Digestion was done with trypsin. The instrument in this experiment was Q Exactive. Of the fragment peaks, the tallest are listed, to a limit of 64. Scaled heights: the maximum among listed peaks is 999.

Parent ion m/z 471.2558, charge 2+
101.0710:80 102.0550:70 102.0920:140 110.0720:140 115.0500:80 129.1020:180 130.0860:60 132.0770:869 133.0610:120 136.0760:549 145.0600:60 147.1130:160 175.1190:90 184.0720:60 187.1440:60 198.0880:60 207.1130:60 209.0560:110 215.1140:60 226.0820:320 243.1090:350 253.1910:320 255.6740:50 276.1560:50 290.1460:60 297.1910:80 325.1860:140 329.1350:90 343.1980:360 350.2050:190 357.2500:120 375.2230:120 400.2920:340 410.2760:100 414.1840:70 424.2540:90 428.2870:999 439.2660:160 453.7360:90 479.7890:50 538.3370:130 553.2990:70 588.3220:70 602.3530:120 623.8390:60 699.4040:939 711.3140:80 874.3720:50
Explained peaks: y1 (147.11); y2 (276.16); y3 (375.22); y6 (602.35); y7 (699.40); y7++ (350.21); b2 (243.11); y1-H2O (129.10); y1-NH3 (130.09); b2-NH3 (226.08); a2 (215.11); int(PGGI) (325.19); int(PGGIV) (424.25); int(PGGIVE) (553.30); imm(Q) (101.07); imm(E) (102.06)
Top hit: NQPGGIVEK
Probability correct: 0.99
Competing matches: none close
Modified residues: none
Calculated mass: 940.4978 Da
Observed mass: 940.497 Da
Peptide ends: one end was not made by the enzyme
Residues whose order the peaks leave open: N1-Q2, G4-I6